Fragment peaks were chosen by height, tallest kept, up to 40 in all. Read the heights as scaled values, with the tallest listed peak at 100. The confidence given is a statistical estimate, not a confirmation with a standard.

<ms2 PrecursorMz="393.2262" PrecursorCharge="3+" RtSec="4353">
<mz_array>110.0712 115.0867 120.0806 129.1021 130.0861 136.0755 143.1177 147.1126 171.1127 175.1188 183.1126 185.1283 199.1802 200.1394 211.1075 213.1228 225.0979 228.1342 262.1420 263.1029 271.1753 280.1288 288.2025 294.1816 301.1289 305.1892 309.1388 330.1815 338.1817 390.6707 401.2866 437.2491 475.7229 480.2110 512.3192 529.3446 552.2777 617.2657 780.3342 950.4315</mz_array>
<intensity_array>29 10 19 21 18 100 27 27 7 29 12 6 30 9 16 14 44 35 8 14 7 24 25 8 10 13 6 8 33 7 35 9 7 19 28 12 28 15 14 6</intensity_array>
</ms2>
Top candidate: SHLVDPQILR, probability 0.99
Chemical formula: C52H88N16O15 | Precursor mass error: -4.0 ppm | Matched intensity: 37% | Organism: Mus musculus | Measured neutral mass: 1176.657 Da | Residues the ladder does not order: S1-H2
Identified fragments: b2+ (225.10) | y3+ (401.29) | b3+ (338.18) | y1+ (175.12) | immonium H (110.07) | b5+ (552.28) | y4-NH3+ (512.32) | y2+ (288.20) | y5-NH3++ (305.19) | y4+ (529.34) | b4+ (437.25) | y2-NH3+ (271.18)

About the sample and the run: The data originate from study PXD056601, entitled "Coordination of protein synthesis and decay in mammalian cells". Origin (species): Mus musculus. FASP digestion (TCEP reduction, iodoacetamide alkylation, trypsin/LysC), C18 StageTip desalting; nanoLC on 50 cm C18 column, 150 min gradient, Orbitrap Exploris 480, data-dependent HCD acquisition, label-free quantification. enzyme=trypsin. Acquisition details: instrument Orbitrap Exploris 480, fragmentation HCD.